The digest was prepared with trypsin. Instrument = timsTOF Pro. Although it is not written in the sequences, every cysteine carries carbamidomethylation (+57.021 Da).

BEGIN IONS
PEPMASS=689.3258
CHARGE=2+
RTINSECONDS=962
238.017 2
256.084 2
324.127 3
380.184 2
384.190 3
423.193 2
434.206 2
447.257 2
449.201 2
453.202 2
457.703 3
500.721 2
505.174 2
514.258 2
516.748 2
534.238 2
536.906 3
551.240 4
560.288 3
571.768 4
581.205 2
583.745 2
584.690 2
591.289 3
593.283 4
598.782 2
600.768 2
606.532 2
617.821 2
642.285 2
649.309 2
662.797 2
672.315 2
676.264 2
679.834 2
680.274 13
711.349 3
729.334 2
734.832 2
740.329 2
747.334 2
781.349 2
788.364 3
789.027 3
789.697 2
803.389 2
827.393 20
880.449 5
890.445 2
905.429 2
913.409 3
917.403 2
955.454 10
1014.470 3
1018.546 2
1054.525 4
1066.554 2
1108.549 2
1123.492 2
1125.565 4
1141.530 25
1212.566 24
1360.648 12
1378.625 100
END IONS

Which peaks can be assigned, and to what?
* 593.283 = y5
* 827.393 = y7 +PH
* 955.454 = y8 +Q
* 1054.525 = y9 +V
* 1125.565 = y10 +A
* 324.127 = b3 +DHA
* 423.193 = b4 +V
* 457.703 = b8++
* 1141.530 = b10 +VQ
* 1212.566 = b11 +A
* 1108.549 = y10-NH3
* 534.238 = b5-NH3
* 449.201 = b8-NH3++

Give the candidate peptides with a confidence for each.
1. DHAVQPHEVQAF (99%)

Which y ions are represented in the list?
y5, y7, y8, y9 and y10.

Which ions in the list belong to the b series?
b3, b4, b8, b10 and b11.

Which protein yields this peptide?
chitin synthase (PDIGIT_LOCUS2086, A0A9W4XER9), residues 733 to 744.

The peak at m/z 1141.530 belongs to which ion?
You are looking at b10 at m/z 1141.530, which corresponds to the first 10 residues (DHAVQPHEVQ), charge 1+.